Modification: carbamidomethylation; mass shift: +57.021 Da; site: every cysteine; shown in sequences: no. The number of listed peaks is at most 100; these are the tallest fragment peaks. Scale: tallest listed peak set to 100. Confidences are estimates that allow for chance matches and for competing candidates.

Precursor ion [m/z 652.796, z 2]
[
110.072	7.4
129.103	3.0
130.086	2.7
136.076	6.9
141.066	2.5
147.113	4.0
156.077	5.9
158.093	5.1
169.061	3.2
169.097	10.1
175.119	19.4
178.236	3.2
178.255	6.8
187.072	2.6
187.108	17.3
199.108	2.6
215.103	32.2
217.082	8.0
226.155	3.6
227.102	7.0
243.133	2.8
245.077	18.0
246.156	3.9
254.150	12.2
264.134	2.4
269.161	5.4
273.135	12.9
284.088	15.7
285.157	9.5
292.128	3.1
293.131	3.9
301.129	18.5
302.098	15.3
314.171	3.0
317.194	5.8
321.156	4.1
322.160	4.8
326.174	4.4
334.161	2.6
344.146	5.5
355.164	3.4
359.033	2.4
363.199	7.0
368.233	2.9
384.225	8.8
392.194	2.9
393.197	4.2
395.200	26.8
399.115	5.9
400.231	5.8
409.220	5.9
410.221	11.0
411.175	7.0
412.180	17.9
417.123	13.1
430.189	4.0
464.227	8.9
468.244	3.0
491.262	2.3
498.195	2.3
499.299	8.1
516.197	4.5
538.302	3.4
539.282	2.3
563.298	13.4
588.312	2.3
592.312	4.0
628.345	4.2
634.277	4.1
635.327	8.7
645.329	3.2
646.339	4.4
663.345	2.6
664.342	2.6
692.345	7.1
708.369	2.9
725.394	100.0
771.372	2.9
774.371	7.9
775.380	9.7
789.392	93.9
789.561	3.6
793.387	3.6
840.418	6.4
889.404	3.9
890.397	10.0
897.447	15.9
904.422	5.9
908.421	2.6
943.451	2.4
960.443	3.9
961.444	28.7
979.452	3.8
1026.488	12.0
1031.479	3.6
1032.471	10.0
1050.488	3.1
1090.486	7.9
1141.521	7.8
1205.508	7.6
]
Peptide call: VDEGDPEVM[Oxidation]AAR (99%)
Modified residues: oxidation on M9 | Elemental formula: C52H85N15O22S | Calculated monoisotopic mass: 1303.5714 Da | Bonds covered: 11 of 11 | Stretches of unproven order: none
Assignments: 725.394 is y7-CH4SO, 789.392 is y7, 215.103 is b2, 961.444 is y9, 395.200 is y7++, 175.119 is y1, 187.108 is a2, 897.447 is y9-CH4SO, 284.088 is internal-DEG-H2O, 302.098 is internal-DEG, 563.298 is y5, 417.123 is internal-DEGD, 1026.488 is y10-CH4SO, 464.227 is y4, 499.299 is y5-CH4SO, 1090.486 is y10, 1141.521 is y11-CH4SO, 1205.508 is y11, 692.345 is y6, 363.199 is y7-CH4SO++, 840.418 is y8-CH4SO, 904.422 is y8, 400.231 is y4-CH4SO, 317.194 is y3, 344.146 is b3, 158.093 is y1-NH3, 516.197 is b5, 628.345 is y6-CH4SO, 246.156 is y2

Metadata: Sample from Moorella thermoacetica ATCC 39073. Proteomics of the Moorella thermoacetica-CdS photosynthetic biohybrid system, aiming to clarify electron transport, CO2 fixation and energy production. Recorded for this sample: strain: ATCC 39073. Protease for the digest: trypsin. Instrument: Orbitrap Fusion Lumos; fragmentation: HCD.